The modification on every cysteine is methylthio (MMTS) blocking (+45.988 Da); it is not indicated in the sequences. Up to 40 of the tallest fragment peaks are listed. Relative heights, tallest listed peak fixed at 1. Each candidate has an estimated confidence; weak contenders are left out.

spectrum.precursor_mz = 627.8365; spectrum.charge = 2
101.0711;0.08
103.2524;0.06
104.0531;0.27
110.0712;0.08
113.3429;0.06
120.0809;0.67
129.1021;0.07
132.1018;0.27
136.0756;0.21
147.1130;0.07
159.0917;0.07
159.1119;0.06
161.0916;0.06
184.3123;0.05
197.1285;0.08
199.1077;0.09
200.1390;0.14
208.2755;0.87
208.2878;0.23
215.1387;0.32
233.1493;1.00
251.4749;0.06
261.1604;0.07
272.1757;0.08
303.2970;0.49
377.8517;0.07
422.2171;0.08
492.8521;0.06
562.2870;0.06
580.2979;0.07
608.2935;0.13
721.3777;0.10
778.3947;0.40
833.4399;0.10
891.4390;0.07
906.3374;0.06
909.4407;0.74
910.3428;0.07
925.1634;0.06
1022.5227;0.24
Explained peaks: 104.0531 -> immonium M; 110.0712 -> immonium H; 132.1018 -> y(1); 159.0917 -> immonium W; 200.1390 -> a(2); 215.1387 -> y(2)-H2O; 233.1493 -> y(2); 422.2171 -> b(4); 562.2870 -> b(10)^2; 580.2979 -> a(5); 608.2935 -> b(5); 721.3777 -> b(6); 778.3947 -> b(7); 909.4407 -> b(8); 1022.5227 -> b(9)
Leading candidate: NLGHWLGMITL, 99%
Explained intensity: 51%
Backbone bonds with an ion: 7 of 10
Protein: CCR4-NOT transcription complex subunit 1 (Cnot1, Q6ZQ08)
Measured neutral mass: 1253.658 Da
Residues the ladder does not order: N1-H4

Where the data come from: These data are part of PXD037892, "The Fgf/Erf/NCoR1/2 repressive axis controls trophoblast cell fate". Source organism: Mus musculus. Experimental condition: strain: TSGFP trophoblast stem cell line; material: trophoblast stem cells; genotype: Tbl1x-3xFlag overexpression; treatment: PD0325901; dose: 3 µM; extract: anti-FLAG co-immunoprecipitation of nuclear extract, on-bead digest; method: Q Exactive HF. Peptides were generated by digestion with trypsin. The peptide ions were fragmented by HCD.